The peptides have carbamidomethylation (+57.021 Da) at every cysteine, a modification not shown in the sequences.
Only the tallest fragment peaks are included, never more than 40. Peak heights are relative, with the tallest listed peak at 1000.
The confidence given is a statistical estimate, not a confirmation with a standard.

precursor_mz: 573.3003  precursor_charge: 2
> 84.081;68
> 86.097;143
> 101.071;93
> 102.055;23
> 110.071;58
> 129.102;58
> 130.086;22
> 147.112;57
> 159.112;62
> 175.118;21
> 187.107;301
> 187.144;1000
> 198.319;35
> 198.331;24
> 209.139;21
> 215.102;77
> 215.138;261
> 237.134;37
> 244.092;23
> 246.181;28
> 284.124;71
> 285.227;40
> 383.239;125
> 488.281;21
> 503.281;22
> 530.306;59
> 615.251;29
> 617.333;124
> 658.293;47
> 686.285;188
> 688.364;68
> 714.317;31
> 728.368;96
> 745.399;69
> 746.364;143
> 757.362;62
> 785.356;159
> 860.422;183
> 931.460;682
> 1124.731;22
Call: TLADQSFHVK
Probability: 99%
Mods: none | Monoisotopic mass: 1144.5877 Da | Precursor mass error: -1.4 ppm | Intensity explained: 69% | Protein match: Putative four and A half lim domains (A0A3Q0KCF3) | Precursor neutral mass: 1144.586 Da | Order taken from the database: T1-L2
Ion assignments:
m/z 147.11: y1
m/z 246.18: y2
m/z 383.24: y3
m/z 530.31: y4
m/z 617.33: y5
m/z 745.40: y6
m/z 860.42: y7
m/z 931.46: y8
m/z 215.14: b2
m/z 129.10: y1-H2O
m/z 130.09: y1-NH3
m/z 728.37: y6-NH3
m/z 187.14: a2
m/z 209.14: int. HV-CO
m/z 237.13: int. HV
m/z 244.09: int. DQ
m/z 84.08: Imm-K-NH3
m/z 86.10: Imm-L/I
m/z 101.07: Imm-Q
m/z 110.07: Imm-H

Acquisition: Taxon: Schistosoma mansoni. Sample details: material: esophageal fragment of adult worm; time: adult, 45 days after mouse infection. Enzyme used for proteolysis: trypsin. The mass spectrometer was Q Exactive HF.